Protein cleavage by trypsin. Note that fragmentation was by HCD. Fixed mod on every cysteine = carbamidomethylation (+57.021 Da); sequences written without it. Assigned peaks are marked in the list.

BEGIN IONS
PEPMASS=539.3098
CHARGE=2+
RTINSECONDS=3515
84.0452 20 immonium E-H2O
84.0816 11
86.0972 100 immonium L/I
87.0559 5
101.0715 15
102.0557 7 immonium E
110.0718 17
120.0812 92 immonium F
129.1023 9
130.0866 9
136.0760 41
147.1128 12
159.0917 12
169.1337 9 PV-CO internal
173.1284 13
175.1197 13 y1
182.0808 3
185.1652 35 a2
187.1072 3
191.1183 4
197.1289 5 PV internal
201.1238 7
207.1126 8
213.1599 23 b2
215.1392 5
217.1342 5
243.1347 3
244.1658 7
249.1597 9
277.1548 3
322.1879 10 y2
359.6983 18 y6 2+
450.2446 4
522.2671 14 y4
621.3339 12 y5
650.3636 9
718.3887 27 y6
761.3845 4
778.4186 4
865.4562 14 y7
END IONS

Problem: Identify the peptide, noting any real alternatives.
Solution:
- LVFPVAEFR 99%

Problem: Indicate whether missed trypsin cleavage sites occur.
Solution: No missed sites.

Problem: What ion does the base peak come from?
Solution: The peak at m/z 86.0972 belongs to immonium L/I, i.e. the immonium ion of leucine or isoleucine.